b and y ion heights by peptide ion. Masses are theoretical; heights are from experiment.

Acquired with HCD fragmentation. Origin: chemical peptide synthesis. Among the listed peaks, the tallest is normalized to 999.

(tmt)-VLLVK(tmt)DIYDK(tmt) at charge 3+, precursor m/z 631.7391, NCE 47
[329.239, 999] = b1
[376.276, 969] = y1
[442.323, 839] = b2
[491.303, 200] = y2
[506.370, 60] = b5^2
[555.407, 589] = b3
[563.884, 360] = b6^2
[620.371, 20] = y6^2
[654.366, 180] = y3
[654.475, 200] = b4
[669.905, 30] = y7^2
[726.447, 30] = y8^2
[759.471, 40] = b9^2
[767.450, 180] = y4
[782.989, 30] = y9^2
[882.477, 120] = y5
[1126.760, 20] = b6
[1239.735, 20] = y6
[1338.803, 10] = y7

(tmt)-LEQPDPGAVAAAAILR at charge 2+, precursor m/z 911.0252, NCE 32
[175.119, 118] = y1
[343.254, 206] = b1
[472.297, 382] = b2
[600.355, 470] = b3
[685.436, 29] = y7
[812.435, 735] = b5
[1009.615, 999] = y11
[1037.547, 29] = b8
[1221.695, 235] = y13
[1349.726, 59] = b12
[1478.796, 59] = y15

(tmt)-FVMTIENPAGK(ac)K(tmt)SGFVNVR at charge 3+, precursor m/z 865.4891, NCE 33
[175.119, 619] = y1
[377.239, 589] = b1
[388.230, 130] = y3
[476.307, 549] = b2
[568.343, 170] = y8^2
[607.348, 300] = b3
[653.396, 250] = y9^2
[681.906, 240] = y10^2
[691.389, 140] = y6
[708.395, 420] = b4
[717.425, 150] = y11^2
[765.951, 999] = y12^2
[778.421, 190] = y7
[821.479, 450] = b5
[822.973, 639] = y13^2
[887.494, 300] = y14^2
[909.023, 500] = b12^2
[944.036, 240] = y15^2
[950.522, 440] = b6
[994.560, 460] = y16^2
[1060.080, 529] = y17^2
[1064.565, 529] = b7
[1104.119, 210] = b16^2
[1109.614, 619] = y18^2
[1210.674, 260] = b18^2

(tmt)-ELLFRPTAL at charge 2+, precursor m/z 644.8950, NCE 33
[132.102, 40] = y1
[203.139, 100] = y2
[359.213, 549] = b1
[401.239, 360] = y4
[444.779, 999] = b5^2
[472.297, 260] = b2
[543.829, 130] = b7^2
[557.341, 80] = y5
[579.348, 300] = b8^2
[585.381, 509] = b3
[704.409, 160] = y6
[732.449, 200] = b4
[817.493, 210] = y7
[888.550, 80] = b5
[930.577, 330] = y8